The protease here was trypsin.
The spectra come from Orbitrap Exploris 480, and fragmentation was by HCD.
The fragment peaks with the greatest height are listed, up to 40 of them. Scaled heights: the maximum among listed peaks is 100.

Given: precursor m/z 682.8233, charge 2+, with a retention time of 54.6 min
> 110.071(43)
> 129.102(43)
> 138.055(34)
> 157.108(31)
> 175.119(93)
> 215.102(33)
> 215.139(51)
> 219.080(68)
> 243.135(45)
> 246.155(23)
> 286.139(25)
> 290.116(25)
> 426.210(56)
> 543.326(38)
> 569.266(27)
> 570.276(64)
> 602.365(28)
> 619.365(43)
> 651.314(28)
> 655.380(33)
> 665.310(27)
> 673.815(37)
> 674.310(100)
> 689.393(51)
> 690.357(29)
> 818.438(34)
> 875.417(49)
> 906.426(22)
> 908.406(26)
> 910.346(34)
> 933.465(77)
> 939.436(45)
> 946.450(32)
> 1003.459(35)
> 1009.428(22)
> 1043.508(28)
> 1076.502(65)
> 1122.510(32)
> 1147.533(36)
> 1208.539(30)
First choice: IETDSEM(ox)PASLR
Est. probability: 90%
Calculated mass: 1363.6289 Da; Intensity explained: 31%; Backbone bonds with an ion: 5 of 11; Precursor neutral mass: 1363.632 Da
Labelled peaks:
> 110.071(43) "none"
> 129.102(43) "none"
> 138.055(34) "none"
> 157.108(31) "y1-H2O"
> 175.119(93) "y1"
> 215.102(33) "none"
> 215.139(51) "a2"
> 219.080(68) "none"
> 243.135(45) "b2"
> 246.155(23) "none"
> 286.139(25) "none"
> 290.116(25) "none"
> 426.210(56) "none"
> 543.326(38) "y5"
> 569.266(27) "none"
> 570.276(64) "none"
> 602.365(28) "none"
> 619.365(43) "none"
> 651.314(28) "none"
> 655.380(33) "none"
> 665.310(27) "none"
> 673.815(37) "prec-H2O²⁺"
> 674.310(100) "prec-NH3²⁺"
> 689.393(51) "none"
> 690.357(29) "y6"
> 818.438(34) "none"
> 875.417(49) "none"
> 906.426(22) "y8"
> 908.406(26) "none"
> 910.346(34) "none"
> 933.465(77) "none"
> 939.436(45) "none"
> 946.450(32) "none"
> 1003.459(35) "y9-H2O"
> 1009.428(22) "none"
> 1043.508(28) "none"
> 1076.502(65) "none"
> 1122.510(32) "y10"
> 1147.533(36) "none"
> 1208.539(30) "none"